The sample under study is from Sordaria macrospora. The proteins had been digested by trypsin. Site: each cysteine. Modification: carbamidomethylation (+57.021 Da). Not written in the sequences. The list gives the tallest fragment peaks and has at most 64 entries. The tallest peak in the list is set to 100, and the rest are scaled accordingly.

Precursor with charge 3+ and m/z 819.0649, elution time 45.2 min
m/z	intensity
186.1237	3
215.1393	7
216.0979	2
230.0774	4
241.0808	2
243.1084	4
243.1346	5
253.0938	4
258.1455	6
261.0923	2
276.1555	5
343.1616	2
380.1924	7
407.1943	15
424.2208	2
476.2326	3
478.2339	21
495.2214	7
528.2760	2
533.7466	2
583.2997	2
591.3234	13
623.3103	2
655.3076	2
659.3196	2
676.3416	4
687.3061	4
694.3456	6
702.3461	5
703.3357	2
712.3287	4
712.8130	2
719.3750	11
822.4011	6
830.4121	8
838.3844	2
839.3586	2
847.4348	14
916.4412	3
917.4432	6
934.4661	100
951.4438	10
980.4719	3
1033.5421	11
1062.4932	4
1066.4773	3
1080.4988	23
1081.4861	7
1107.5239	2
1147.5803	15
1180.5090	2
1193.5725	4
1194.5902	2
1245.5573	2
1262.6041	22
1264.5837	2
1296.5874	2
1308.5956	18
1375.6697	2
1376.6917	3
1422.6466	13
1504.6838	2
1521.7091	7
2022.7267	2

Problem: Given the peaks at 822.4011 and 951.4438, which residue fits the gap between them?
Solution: Observed difference: 129.0427. Matching residue: glutamate (E). Residue mass: 129.0426.

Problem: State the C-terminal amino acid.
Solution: Lysine, symbol K.

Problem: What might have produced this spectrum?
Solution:
- IEHDKAQEELDNVSQQLAMEK: 99%

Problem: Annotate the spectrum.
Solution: 276.1555 [y(2)], 407.1943 [y(3)], 478.2339 [y(4)], 591.3234 [y(5)], 719.3750 [y(6)], 847.4348 [y(7)], 424.2208 [y(7)^2+], 934.4661 [y(8)], 1033.5421 [y(9)], 1147.5803 [y(10)], 1262.6041 [y(11)], 1375.6697 [y(12)], 243.1346 [b(2)], 380.1924 [b(3)], 495.2214 [b(4)], 623.3103 [b(5)], 694.3456 [b(6)], 822.4011 [b(7)], 951.4438 [b(8)], 476.2326 [b(8)^2+], 1080.4988 [b(9)], 1193.5725 [b(10)], 1308.5956 [b(11)], 1422.6466 [b(12)], 1521.7091 [b(13)], 258.1455 [y(2)-H2O], 702.3461 [y(6)-NH3], 830.4121 [y(7)-NH3], 916.4412 [y(8)-H2O], 917.4432 [y(8)-NH3], 1245.5573 [y(11)-NH3], 676.3416 [b(6)-H2O], 1062.4932 [b(9)-H2O], 1504.6838 [b(13)-NH3], 980.4719 [b(17)-H2O^2+], 215.1393 [a(2)], 216.0979 [SQ internal], 230.0774 [DN internal], 253.0938 [HD internal], 261.0923 [ME internal], 343.1616 [LDN internal]

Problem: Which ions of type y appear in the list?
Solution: y2, y3, y4, y5, y6, y7, y8, y9, y10, y11 and y12.